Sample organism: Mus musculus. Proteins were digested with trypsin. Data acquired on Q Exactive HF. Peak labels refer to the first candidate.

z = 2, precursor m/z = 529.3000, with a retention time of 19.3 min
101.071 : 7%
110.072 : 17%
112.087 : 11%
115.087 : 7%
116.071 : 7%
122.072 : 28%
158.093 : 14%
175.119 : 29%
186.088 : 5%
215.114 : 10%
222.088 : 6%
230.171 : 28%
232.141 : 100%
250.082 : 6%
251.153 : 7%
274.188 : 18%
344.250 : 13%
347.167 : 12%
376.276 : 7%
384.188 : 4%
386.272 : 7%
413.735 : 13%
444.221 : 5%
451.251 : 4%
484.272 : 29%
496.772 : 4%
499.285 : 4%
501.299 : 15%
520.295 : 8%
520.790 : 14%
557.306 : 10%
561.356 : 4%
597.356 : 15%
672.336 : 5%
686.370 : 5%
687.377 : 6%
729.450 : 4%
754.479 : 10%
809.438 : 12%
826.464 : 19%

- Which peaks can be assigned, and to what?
  175.119,y1 +R
232.141,y2 +G
347.167,y3 +D
444.221,y4 +P
557.306,y5 +L
672.336,y6 +D
386.272,b1 +[TMT6plex]-R
501.299,b2 +D
826.464,b5 +LPD
413.735,b5 2+
158.093,y1-NH3
215.114,y2-NH3
484.272,b2-NH3
597.356,b3-NH3
809.438,b5-NH3
520.295,prec-H2O 2+
520.790,prec-NH3 2+
112.087,immonium R-NH3
230.171,cleaved tag

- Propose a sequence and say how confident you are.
  1. [TMT6plex]-RDLPDGR, probability 0.90

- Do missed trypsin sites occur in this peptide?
  1 (after R1).

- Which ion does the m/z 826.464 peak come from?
  Identity of m/z 826.464: b5 - the first 5 residues (RDLPD), charge 1+.

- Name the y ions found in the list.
  y1, y2, y3, y4, y5 and y6.